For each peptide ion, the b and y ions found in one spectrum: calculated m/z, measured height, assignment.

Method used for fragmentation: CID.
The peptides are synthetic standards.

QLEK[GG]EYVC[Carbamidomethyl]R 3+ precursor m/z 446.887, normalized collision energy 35
  175.119 3 <y1>
  217.613 10 <y3++>
  242.150 2 <b2>
  299.144 34 <y4++>
  335.150 56 <y2>
  363.666 16 <y5++>
  371.193 3 <b3>
  371.690 16 <b5++>
  434.218 100 <y3>
  453.222 2 <b6++>
  484.735 13 <y6++>
  502.756 4 <b7++>
  549.256 11 <y7++>
  597.281 59 <y4>
  605.798 2 <y8++>
  613.330 1 <b4>
  726.324 15 <y5>
  742.373 2 <b5>

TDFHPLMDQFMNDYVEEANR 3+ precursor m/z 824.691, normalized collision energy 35
  289.162 5 <y2>
  359.180 2 <y6++>
  360.199 10 <y3>
  440.712 2 <y7++>
  479.210 2 <b8++>
  489.242 24 <y4>
  498.225 2 <y8++>
  501.209 5 <b4>
  543.240 5 <b9++>
  555.247 5 <y9++>
  598.262 2 <b5>
  616.774 21 <b10++>
  618.284 100 <y5>
  620.767 11 <y10++>
  682.294 22 <b11++>
  694.301 13 <y11++>
  711.346 7 <b6>
  717.353 72 <y6>
  739.316 25 <b12++>
  758.330 20 <y12++>
  796.829 70 <b13++>
  815.844 29 <y13++>
  842.387 9 <b7>
  878.361 42 <b14++>
  880.416 33 <y7>
  881.364 17 <y14++>
  927.895 65 <b15++>
  937.906 1 <y15++>
  957.413 6 <b8>
  986.432 10 <y16++>
  992.416 30 <b16++>
  995.443 26 <y8>
  1054.962 2 <y17++>
  1056.938 18 <b17++>
  1085.472 18 <b9>
  1092.456 28 <b18++>
  1109.486 39 <y9>
  1128.496 4 <y18++>
  1149.478 9 <b19++>
  1186.010 1 <y19++>
  1232.541 12 <b10>
  1240.526 10 <y10>
  1363.581 9 <b11>
  1387.595 2 <y11>
  1592.651 1 <b13>

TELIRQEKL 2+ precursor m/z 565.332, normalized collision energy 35
  231.098 76 <b2>
  260.197 19 <y2>
  344.182 43 <b3>
  371.216 4 <b6++>
  389.239 3 <y3>
  393.745 11 <y6++>
  435.738 3 <b7++>
  450.287 90 <y7++>
  457.266 7 <b4>
  499.785 41 <b8++>
  514.809 9 <y8++>
  517.298 4 <y4>
  613.367 20 <b5>
  673.399 50 <y5>
  741.425 19 <b6>
  786.483 39 <y6>
  870.468 100 <b7>
  899.567 41 <y7>
  998.563 9 <b8>

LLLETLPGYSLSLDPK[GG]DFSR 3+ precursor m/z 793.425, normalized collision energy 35
  227.175 2 <b2>
  340.259 4 <b3>
  409.219 3 <y3>
  432.222 11 <y6++>
  469.302 7 <b4>
  489.736 2 <y7++>
  524.246 3 <y4>
  546.278 1 <y8++>
  570.350 8 <b5>
  589.794 3 <y9++>
  646.336 2 <y10++>
  683.434 19 <b6>
  689.852 6 <y11++>
  766.384 6 <y5>
  771.383 8 <y12++>
  780.487 2 <b7>
  848.420 80 <y14++>
  863.437 15 <y6>
  904.963 18 <y15++>
  928.014 1 <b16++>
  955.486 70 <y16++>
  978.464 8 <y7>
  985.528 2 <b17++>
  1000.571 3 <b9>
  1020.008 43 <y17++>
  1059.062 3 <b18++>
  1076.550 100 <y18++>
  1091.548 3 <y8>
  1133.092 3 <y19++>
  1178.580 3 <y9>
  1200.688 1 <b11>
  1287.719 1 <b12>
  1291.664 1 <y10>
  1515.830 1 <b14>
  1695.834 1 <y14>

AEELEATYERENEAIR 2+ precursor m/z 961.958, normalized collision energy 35
  330.130 10 <b3>
  359.240 17 <y3>
  443.214 4 <b4>
  488.283 8 <y4>
  572.256 7 <b5>
  590.291 2 <y9++>
  602.326 39 <y5>
  640.815 6 <y10++>
  643.293 3 <b6>
  676.334 100 <y11++>
  718.320 4 <b12++>
  731.368 40 <y6>
  740.855 7 <y12++>
  744.341 4 <b7>
  782.842 2 <b13++>
  797.397 92 <y13++>
  818.360 6 <b14++>
  861.918 98 <y14++>
  874.902 2 <b15++>
  887.469 51 <y7>
  907.404 10 <b8>
  926.440 4 <y15++>
  1016.512 4 <y8>
  1036.447 4 <b9>
  1179.575 5 <y9>
  1192.548 20 <b10>
  1280.623 4 <y10>
  1321.591 35 <b11>
  1351.660 2 <y11>
  1435.634 12 <b12>
  1480.703 3 <y12>
  1564.676 58 <b13>
  1635.713 20 <b14>
  1748.797 45 <b15>

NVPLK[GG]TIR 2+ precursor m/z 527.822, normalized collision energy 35
  214.119 8 <b2>
  389.251 2 <y3>
  421.266 100 <y6++>
  470.801 4 <y7++>
  631.389 2 <y4>
  841.525 45 <y6>

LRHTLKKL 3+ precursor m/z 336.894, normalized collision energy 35
  132.102 3 <y1>
  204.129 3 <b3++>
  251.192 2 <y4++>
  254.653 3 <b4++>
  260.197 3 <y2>
  270.192 3 <b2>
  301.715 17 <y5++>
  311.195 3 <b5++>
  370.245 3 <y6++>
  375.243 3 <b6++>
  388.292 31 <y3>
  407.251 9 <b3>
  439.290 28 <b7++>
  448.295 100 <y7++>
  501.376 3 <y4>
  621.383 3 <b5>
  749.478 2 <b6>

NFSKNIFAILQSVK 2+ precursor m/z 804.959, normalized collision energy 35
  246.181 2 <y2>
  333.213 11 <y3>
  426.224 1 <b7++>
  453.276 3 <y8++>
  461.272 14 <y4>
  477.246 13 <b4>
  518.285 1 <b9++>
  566.840 1 <y10++>
  574.356 58 <y5>
  591.289 7 <b5>
  630.887 5 <y11++>
  674.403 5 <y12++>
  687.440 73 <y6>
  704.373 42 <b6>
  731.906 17 <b13++>
  747.938 22 <y13++>
  758.477 39 <y7>
  851.441 15 <b7>
  905.545 100 <y8>
  922.478 12 <b8>
  1018.630 29 <y9>
  1035.562 27 <b9>
  1132.672 40 <y10>
  1148.646 14 <b10>
  1276.705 9 <b11>
  1363.737 2 <b12>
  1462.805 3 <b13>

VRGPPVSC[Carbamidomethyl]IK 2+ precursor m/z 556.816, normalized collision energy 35
  254.156 7 <b5++>
  256.177 24 <b2>
  260.197 17 <y2>
  303.690 8 <b6++>
  313.198 6 <b3>
  347.206 9 <b7++>
  400.720 2 <y7++>
  410.251 3 <b4>
  420.228 21 <y3>
  427.221 15 <b8++>
  429.231 2 <y8++>
  483.763 6 <b9++>
  507.304 57 <b5>
  606.372 58 <b6>
  693.404 33 <b7>
  703.381 10 <y6>
  800.433 17 <y7>
  853.435 89 <b8>
  857.455 78 <y8>
  966.519 100 <b9>

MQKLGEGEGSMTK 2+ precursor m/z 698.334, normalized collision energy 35
  248.160 4 <y2>
  260.106 16 <b2>
  379.201 2 <y3>
  388.201 9 <b3>
  448.195 2 <y9++>
  466.233 4 <y4>
  501.285 42 <b4>
  523.254 16 <y5>
  558.307 5 <b5>
  568.784 76 <y11++>
  625.281 5 <b12++>
  632.814 10 <y12++>
  652.297 8 <y6>
  687.349 13 <b6>
  709.319 29 <y7>
  744.371 1 <b7>
  838.361 13 <y8>
  873.413 9 <b8>
  895.383 100 <y9>
  930.435 2 <b9>
  1008.467 80 <y10>
  1017.467 2 <b10>
  1136.562 42 <y11>
  1148.507 5 <b11>
  1249.555 7 <b12>